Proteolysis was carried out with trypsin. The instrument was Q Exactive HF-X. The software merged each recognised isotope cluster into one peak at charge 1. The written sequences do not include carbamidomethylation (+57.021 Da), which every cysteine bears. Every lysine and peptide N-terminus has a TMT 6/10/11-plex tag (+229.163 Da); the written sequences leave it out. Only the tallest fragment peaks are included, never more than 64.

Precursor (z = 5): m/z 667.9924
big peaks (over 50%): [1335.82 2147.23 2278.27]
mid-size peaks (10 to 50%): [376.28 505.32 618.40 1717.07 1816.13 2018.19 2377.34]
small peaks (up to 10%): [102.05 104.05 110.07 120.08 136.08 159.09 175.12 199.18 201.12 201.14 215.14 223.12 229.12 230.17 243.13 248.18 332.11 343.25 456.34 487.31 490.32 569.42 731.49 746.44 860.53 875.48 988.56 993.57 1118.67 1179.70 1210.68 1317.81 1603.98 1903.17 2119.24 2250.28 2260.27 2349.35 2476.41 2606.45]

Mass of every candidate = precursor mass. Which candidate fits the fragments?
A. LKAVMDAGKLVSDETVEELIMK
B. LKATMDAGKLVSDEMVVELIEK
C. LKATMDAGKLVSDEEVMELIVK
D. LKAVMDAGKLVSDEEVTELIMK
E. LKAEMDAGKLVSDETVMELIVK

Select B (LKATMDAGKLVSDEMVVELIEK). Matched b and y ions by option: 2 for A, 16 for B, 9 for C, 2 for D and 3 for E.

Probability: 0.99
Ions assigned: 2147.23: b14, 2278.27: b15, 2377.34: b16, 505.32: y2, 2018.19: b13, 376.28: y1, 618.40: y3, 1816.13: b11, 1717.07: b10, 230.17: cleaved tag, 1118.67: b6, 2119.24: a14, 2250.28: a15, 1603.98: b9, 2476.41: b17, 731.49: y4, 1903.17: b12, 102.05: immonium E, 104.05: immonium M, 487.31: y2-H2O, 229.12: int. VE, 343.25: b1, 215.14: int. EL-CO, 860.53: y5, 243.13: int. EL, 2349.35: a16, 201.12: int. VE-CO, 2260.27: b15-H2O, 332.11: int. SDE